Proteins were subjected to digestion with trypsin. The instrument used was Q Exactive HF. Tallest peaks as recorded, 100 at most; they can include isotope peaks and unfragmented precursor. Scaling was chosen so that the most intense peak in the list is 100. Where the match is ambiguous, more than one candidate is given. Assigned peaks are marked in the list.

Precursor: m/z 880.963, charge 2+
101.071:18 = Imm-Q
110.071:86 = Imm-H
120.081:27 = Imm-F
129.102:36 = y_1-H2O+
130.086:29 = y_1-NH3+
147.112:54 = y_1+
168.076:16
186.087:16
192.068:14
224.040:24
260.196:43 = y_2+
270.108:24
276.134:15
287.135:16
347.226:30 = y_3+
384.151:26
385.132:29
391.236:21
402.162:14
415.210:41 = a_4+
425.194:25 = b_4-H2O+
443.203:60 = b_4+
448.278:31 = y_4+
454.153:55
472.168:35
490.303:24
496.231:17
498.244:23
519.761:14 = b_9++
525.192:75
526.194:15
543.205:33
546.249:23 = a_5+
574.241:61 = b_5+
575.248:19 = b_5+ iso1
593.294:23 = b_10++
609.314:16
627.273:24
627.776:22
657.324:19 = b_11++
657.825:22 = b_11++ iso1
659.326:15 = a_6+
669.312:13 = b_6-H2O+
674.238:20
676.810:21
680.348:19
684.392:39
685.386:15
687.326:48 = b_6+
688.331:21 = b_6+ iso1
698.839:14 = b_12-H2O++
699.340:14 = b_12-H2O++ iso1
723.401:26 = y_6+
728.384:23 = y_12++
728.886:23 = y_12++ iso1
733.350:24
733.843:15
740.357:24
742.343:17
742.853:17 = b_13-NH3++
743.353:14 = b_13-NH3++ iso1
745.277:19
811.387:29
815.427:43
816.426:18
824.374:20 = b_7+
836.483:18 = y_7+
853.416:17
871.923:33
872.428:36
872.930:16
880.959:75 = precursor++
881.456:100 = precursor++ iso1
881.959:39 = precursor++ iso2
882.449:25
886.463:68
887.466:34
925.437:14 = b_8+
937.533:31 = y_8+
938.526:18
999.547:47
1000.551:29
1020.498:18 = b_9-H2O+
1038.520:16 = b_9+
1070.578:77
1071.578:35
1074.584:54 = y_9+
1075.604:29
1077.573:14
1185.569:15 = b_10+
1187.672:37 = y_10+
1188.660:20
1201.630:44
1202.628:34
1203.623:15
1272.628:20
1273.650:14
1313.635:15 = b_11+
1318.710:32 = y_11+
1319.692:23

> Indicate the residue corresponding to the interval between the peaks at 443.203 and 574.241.
Observed difference: 131.038. Matching residue: methionine (M). Residue mass: 131.040.

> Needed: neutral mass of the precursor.
That works out to 1759.911 Da: (m/z − 1.00728) × 2.

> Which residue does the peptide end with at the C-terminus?
K = lysine.

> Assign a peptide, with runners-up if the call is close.
TGFHMLHTLFQTSLK, 0.99
Probably co-isolated: QGTDSAMALAMGHVMLK, charge 2, m/z 880.93; its peaks: b_2+ 186.087, b_3+ 287.135, y_3+ 391.236, b_4+ 402.162, y_4+ 490.303, y_7+ 815.427, y_8+ 886.463, y_9+ 999.547, y_10+ 1070.578